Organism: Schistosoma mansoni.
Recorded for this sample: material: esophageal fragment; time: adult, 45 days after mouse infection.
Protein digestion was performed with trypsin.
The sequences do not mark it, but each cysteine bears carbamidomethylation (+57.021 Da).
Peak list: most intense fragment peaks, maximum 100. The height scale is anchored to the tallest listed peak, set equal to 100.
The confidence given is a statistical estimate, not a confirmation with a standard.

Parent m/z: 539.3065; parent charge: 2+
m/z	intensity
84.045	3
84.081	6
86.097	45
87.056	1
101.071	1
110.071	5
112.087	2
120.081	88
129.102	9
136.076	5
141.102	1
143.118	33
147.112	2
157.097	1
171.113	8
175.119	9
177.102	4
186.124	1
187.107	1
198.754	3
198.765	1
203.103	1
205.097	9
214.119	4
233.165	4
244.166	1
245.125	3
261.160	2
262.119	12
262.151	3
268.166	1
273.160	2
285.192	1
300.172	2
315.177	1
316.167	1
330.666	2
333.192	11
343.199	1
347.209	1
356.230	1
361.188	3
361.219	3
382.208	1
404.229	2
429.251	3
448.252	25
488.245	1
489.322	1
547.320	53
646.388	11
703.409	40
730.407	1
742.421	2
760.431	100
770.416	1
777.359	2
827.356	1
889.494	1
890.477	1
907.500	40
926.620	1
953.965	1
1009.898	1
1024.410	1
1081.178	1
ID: GLFGGVVSVSR
Chance of being right: 0.99
PTMs: none | Formula: C48H80N14O14 | Calculated mass: 1076.5978 Da | Mass error: +0.6 ppm | Bonds covered: 9 of 10 | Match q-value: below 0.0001 | Protein: RRM domain-containing protein (A0A5K4EZF5) | Protein positions: 462-472 | Species: Schistosoma mansoni | Order not fixed by the main ion series: G1-L2
Peak annotations: y8 (760.431); immonium F (120.081); y5 (547.320); immonium L/I (86.097); y9 (907.500); y7 (703.409); a2 (143.118); y4 (448.252); internal FGG (262.119); y6 (646.388); y1 (175.119); internal GV-CO (129.102); internal FG (205.097); b2 (171.113); internal FG-CO (177.102); internal GGV (214.119); internal LF-CO (233.165); y2-NH3 (245.125); y3 (361.219); y2 (262.151); internal FGGV (361.188); internal LF (261.160); immonium R-NH3 (112.087); y8-H2O (742.421); b3-H2O (300.172); internal VS (187.107); internal GVVS (343.199); y9-NH3 (890.477); y9-H2O (889.494); internal GV (157.097)